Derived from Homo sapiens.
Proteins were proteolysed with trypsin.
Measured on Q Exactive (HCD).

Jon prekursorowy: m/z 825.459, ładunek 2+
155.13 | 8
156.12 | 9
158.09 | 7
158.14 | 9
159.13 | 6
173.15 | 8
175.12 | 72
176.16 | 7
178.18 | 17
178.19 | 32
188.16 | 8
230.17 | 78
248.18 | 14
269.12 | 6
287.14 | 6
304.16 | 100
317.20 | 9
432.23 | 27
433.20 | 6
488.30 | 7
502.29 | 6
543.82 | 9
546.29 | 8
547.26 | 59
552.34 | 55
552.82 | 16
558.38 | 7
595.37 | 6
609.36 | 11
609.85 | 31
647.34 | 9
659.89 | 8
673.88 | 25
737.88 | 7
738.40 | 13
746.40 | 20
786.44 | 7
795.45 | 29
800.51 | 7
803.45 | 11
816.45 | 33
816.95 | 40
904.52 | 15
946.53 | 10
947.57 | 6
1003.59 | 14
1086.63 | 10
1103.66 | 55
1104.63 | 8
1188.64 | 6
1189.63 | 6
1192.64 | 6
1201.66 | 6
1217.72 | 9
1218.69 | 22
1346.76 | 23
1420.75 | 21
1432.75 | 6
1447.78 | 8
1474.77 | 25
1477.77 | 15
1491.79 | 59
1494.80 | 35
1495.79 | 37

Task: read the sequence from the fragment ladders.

The precursor has m/z 825.459 and charge 2+, which gives a neutral mass of 1648.903 Da.

We read the y series from the C-terminus, starting from water plus a proton (19.018):
y1 175.12: +156.10 = R
y2 304.16: +129.04 = E
y3 433.20: +129.04 = E
y4 546.29: +113.09 = L/I
y5 647.34: +101.05 = T
y6 746.40: +99.06 = V
y7 1103.66: +357.26 = K(+229.16)
y8 1218.69: +115.03 = D
From the final y ion to the full peptide (MH+): 431.22 = a gap that fits A + M, or D + S, after taking off the terminal +229.16 (order open)

b-ion ladder, read starting at the N-terminus, from a single proton (1.007):
b1 317.20: +316.19 = S with the terminal +229.16
b2 432.23: +115.03 = D
b3 547.26: +115.03 = D
b4 904.52: +357.26 = K(+229.16)
b5 1003.59: +99.07 = V
b6 1104.63: +101.04 = T
b7 1217.72: +113.09 = L/I
b8 1346.76: +129.04 = E
From the last b ion to the whole peptide (MH+, less water): 285.14 = a gap that fits E + R, or V + W (order open)

(+229.16)-SDDK(+229.16)VTLEER is the matched peptide, and its calculated mass is 1648.904 Da. These steps cannot tell L from I.

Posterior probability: 0.99
Fragment matches: y(1)-NH3 (158.09), y(1) (175.12), tag ion (230.17), y(2)-NH3 (287.14), y(2) (304.16), b(1) (317.20), b(2) (432.23), y(3) (433.20), b(5)^2 (502.29), b(6)-H2O^2 (543.82), y(4) (546.29), b(3) (547.26), y(7)^2 (552.34), b(6)^2 (552.82), int. K(+229.16)VT (558.38), b(7)^2 (609.36), y(8)^2 (609.85), y(5) (647.34), b(8)^2 (673.88), b(9)^2 (738.40), y(6) (746.40), prec-H2O^2 (816.45), prec-NH3^2 (816.95), b(4) (904.52), b(5) (1003.59), b(6)-H2O (1086.63), y(7) (1103.66), b(6) (1104.63), y(8)-NH3 (1201.66), b(7) (1217.72), y(8) (1218.69), b(8) (1346.76)